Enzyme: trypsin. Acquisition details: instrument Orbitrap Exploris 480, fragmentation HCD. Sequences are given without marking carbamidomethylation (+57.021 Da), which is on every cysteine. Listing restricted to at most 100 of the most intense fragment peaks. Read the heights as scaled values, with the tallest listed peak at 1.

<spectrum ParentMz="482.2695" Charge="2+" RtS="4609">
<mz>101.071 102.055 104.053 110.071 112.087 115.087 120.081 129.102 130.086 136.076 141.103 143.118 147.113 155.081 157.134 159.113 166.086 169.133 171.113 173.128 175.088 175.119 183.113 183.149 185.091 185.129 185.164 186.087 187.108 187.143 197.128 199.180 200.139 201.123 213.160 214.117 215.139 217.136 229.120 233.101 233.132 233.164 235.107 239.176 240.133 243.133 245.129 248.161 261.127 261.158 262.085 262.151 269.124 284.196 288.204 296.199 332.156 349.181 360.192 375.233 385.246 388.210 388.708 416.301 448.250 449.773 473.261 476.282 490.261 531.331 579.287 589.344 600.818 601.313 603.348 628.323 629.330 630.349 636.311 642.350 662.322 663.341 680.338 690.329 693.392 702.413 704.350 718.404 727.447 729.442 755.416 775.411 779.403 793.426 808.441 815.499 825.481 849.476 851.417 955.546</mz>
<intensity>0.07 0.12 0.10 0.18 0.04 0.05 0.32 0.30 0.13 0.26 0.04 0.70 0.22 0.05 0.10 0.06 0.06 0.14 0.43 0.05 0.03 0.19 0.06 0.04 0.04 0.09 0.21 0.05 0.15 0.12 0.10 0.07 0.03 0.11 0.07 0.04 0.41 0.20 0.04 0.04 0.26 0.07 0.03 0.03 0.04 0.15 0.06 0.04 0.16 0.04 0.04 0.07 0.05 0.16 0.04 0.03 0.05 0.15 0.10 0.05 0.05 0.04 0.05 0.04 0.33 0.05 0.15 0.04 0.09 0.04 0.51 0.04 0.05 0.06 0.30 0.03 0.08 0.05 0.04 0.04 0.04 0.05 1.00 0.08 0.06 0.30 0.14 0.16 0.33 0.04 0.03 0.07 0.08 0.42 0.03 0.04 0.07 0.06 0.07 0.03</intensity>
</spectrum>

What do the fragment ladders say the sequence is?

For the precursor at m/z 482.2695 in charge state 2+, the neutral mass is 962.524 Da.

Start at 19.018 (water plus a proton) and follow the y series from the C-terminus:
y1 175.119: +156.101 = R
y2 262.151: +87.032 = S
y3 349.181: +87.030 = S
y4 448.250: +99.069 = V
y5 579.287: +131.037 = M
y6 680.338: +101.051 = T
y7 793.426: +113.088 = L/I
From the end of the y ladder to the whole peptide (MH+): 170.11 = possibly A + V, or G + L/I

For the b series, read from the N-terminus and start from a proton (1.007):
b2 171.113: +170.106 = possibly A + V, or G + L/I
b3 284.196: +113.083 = L/I
b4 385.246: +101.050 = T

Putting the steps together: (170.106 Da)LTMVSSR. This is not a full sequence. L is written for L/I.

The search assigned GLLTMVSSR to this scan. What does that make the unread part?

170.106 Da is GL, whose residues add up to 170.106.
Calculated mass 962.522 Da; observed 962.524 Da.

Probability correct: 99%
Matched peaks:
680.338 → y6
143.118 → a2
579.287 → y5
171.113 → b2
793.426 → y7
448.250 → y4
175.119 → y1
284.196 → b3
473.261 → parent-H2O 2+
349.181 → y3
104.053 → imm. M
775.411 → y7-H2O
262.151 → y2
385.246 → b4
332.156 → y3-NH3
388.210 → y7-H2O 2+
662.322 → y6-H2O
112.087 → imm. R-NH3